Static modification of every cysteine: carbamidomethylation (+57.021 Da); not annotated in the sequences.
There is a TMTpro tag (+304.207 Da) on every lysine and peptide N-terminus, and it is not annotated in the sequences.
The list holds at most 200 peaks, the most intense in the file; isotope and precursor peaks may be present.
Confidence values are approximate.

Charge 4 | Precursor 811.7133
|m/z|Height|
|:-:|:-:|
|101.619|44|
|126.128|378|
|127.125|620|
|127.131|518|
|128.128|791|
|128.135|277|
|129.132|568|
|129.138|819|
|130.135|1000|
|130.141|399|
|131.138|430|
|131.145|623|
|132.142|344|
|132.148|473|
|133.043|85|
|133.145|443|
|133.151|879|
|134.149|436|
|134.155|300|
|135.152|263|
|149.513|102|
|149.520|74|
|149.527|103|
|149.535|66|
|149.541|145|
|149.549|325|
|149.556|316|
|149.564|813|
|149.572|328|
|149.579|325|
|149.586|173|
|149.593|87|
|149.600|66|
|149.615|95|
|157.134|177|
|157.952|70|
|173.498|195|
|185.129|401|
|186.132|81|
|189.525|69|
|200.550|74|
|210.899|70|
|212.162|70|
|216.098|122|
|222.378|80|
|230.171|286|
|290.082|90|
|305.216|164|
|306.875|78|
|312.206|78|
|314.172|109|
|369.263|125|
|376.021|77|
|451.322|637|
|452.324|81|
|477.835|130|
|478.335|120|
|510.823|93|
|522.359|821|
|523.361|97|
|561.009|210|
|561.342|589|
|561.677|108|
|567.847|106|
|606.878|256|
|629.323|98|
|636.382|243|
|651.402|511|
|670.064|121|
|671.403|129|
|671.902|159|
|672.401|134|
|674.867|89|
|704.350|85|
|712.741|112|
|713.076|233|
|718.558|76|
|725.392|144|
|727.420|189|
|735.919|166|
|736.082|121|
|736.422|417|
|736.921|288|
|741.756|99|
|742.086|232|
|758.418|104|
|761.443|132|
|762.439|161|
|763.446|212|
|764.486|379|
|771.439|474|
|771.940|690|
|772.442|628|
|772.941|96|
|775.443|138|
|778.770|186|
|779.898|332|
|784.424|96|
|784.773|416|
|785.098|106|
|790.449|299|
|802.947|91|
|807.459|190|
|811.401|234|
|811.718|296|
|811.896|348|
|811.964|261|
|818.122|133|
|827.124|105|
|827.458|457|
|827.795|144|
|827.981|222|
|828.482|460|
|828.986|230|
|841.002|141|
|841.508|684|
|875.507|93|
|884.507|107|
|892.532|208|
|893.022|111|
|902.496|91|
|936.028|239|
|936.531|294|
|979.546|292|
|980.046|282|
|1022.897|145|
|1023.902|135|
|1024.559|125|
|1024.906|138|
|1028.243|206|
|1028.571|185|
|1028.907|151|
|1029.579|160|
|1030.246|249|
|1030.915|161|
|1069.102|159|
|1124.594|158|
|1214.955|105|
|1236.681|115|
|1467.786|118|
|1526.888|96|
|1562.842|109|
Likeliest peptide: KGPENKDPQTESQQLEAK, confident, 99%
Modifications: only the fixed ones; Precursor error: -0.4 ppm; Share of listed intensity explained: 49%; Bonds covered: 14 of 17; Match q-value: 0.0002; Source protein: BAG family molecular chaperone regulator 3 (Bag3, Q9JLV1); Location: 540-557; Taxon: Mus musculus; Precursor neutral mass: 3242.824 Da
Labelled peaks:
126.128  reporter
127.125  reporter
127.131  reporter
128.128  reporter
128.135  reporter
129.132  reporter
129.138  reporter
130.135  reporter
130.141  reporter
131.138  reporter
131.145  reporter
132.142  reporter
132.148  reporter
133.145  reporter
133.151  reporter
134.149  reporter
134.155  reporter
135.152  reporter
305.216  tag ion
314.172  internal LEA
369.263  b1^2+
451.322  y1
452.324  y1 13C
510.823  b4^2+
522.359  y2
523.361  y2 13C
561.342  b7^3+
561.677  b7^3+ 13C
567.847  b5^2+
636.382  b9^3+
651.402  y3
670.064  b10^3+
713.076  b11^3+
742.086  b12^3+
764.486  y4
784.773  b13^3+
785.098  y15^3+
807.459  precursor-NH3^4+
811.718  precursor^4+
811.964  precursor^4+ 13C
827.458  b14^3+
827.795  b14^3+ 13C
841.508  b7^2+
1069.102  b11^2+
1236.681  y8
1562.842  y11

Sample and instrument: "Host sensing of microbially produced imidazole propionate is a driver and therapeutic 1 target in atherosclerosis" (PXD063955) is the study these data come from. Sample source (organism): Mus musculus. The proteins were cleaved with trypsin. Instrument: Orbitrap Fusion, HCD.